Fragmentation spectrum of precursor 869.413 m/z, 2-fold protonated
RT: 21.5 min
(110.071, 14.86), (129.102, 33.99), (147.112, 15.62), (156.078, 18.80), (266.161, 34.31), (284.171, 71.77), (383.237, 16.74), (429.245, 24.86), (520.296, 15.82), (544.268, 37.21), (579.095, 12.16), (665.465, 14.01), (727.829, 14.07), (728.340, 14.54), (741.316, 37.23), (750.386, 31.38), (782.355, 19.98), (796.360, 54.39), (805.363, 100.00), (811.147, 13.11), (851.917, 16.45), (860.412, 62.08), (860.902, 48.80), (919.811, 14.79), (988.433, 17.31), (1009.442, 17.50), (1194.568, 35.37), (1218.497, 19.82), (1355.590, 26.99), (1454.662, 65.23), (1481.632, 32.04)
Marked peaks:
- y1, 147.112
- y2, 284.171
- y3, 383.237
- y4, 520.296
- y6, 750.386
- y11, 1194.568
- y14, 1481.632
- y14 2+, 741.316
- y15 2+, 805.363
- b4, 429.245
- b5, 544.268
- b10, 988.433
- b13, 1355.590
- b14, 1454.662
- b14 2+, 727.829
- b15 2+, 796.360
- y1-H2O, 129.102
- y2-H2O, 266.161
- parent-H2O 2+, 860.412
- parent-NH3 2+, 860.902
- imm. H, 110.071
Assignment: KKGDDGQSGDTEHVHK (confidence 99%)
Formula: C70H112N24O28; Matched intensity: 83%; Bond coverage: 9 of 15; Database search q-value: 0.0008; Order taken from the database: G3-D4, G6-D10, T11-E12

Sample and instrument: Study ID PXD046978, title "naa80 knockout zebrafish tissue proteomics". Species: Danio rerio. Sample conditions: material: gut; genotype: wild type. Protein digestion was performed with trypsin. Instrument: Orbitrap Exploris 480 (fragmentation by HCD).